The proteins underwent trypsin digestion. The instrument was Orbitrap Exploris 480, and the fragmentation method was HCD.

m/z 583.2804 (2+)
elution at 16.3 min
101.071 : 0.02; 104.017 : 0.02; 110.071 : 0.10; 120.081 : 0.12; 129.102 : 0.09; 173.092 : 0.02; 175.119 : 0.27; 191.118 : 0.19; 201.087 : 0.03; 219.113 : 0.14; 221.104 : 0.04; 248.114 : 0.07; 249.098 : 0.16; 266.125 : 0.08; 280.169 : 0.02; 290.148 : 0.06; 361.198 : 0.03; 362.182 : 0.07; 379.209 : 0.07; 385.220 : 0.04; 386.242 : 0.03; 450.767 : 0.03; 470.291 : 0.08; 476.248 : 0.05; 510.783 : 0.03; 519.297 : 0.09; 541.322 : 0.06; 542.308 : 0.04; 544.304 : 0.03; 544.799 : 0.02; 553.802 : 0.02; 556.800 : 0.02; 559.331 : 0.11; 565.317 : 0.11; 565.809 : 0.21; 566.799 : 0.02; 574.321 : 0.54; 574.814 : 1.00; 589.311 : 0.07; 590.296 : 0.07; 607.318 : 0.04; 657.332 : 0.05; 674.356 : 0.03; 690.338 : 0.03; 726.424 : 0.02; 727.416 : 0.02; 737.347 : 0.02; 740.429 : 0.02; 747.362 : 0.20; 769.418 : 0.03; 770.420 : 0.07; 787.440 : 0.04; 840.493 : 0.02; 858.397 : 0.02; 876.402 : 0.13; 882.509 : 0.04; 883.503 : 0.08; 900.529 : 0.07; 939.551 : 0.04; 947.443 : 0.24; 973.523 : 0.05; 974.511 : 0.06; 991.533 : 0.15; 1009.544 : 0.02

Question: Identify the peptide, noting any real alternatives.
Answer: AFAEGDVETAR - confident, 99%

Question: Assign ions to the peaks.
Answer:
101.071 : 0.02 [?]; 104.017 : 0.02 [?]; 110.071 : 0.10 [?]; 120.081 : 0.12 [F immonium]; 129.102 : 0.09 [?]; 173.092 : 0.02 [?]; 175.119 : 0.27 [y1]; 191.118 : 0.19 [a2]; 201.087 : 0.03 [?]; 219.113 : 0.14 [b2]; 221.104 : 0.04 [?]; 248.114 : 0.07 [?]; 249.098 : 0.16 [?]; 266.125 : 0.08 [?]; 280.169 : 0.02 [?]; 290.148 : 0.06 [b3]; 361.198 : 0.03 [?]; 362.182 : 0.07 [?]; 379.209 : 0.07 [?]; 385.220 : 0.04 [?]; 386.242 : 0.03 [?]; 450.767 : 0.03 [?]; 470.291 : 0.08 [?]; 476.248 : 0.05 [y4]; 510.783 : 0.03 [?]; 519.297 : 0.09 [?]; 541.322 : 0.06 [?]; 542.308 : 0.04 [?]; 544.304 : 0.03 [?]; 544.799 : 0.02 [?]; 553.802 : 0.02 [?]; 556.800 : 0.02 [?]; 559.331 : 0.11 [?]; 565.317 : 0.11 [?]; 565.809 : 0.21 [?]; 566.799 : 0.02 [?]; 574.321 : 0.54 [?]; 574.814 : 1.00 [?]; 589.311 : 0.07 [?]; 590.296 : 0.07 [?]; 607.318 : 0.04 [?]; 657.332 : 0.05 [?]; 674.356 : 0.03 [?]; 690.338 : 0.03 [y6]; 726.424 : 0.02 [?]; 727.416 : 0.02 [?]; 737.347 : 0.02 [?]; 740.429 : 0.02 [?]; 747.362 : 0.20 [y7]; 769.418 : 0.03 [?]; 770.420 : 0.07 [?]; 787.440 : 0.04 [?]; 840.493 : 0.02 [?]; 858.397 : 0.02 [y8-18]; 876.402 : 0.13 [y8]; 882.509 : 0.04 [?]; 883.503 : 0.08 [?]; 900.529 : 0.07 [?]; 939.551 : 0.04 [?]; 947.443 : 0.24 [y9]; 973.523 : 0.05 [?]; 974.511 : 0.06 [?]; 991.533 : 0.15 [?]; 1009.544 : 0.02 [?]
Probably co-isolated: QHLLDLRDR, charge 2, m/z 583.33; its peaks: 266.125 b2 | 379.209 b3 | 559.331 y4 | 607.318 b5 | 674.356 y5 | 787.440 y6 | 900.529 y7 | 991.533 b8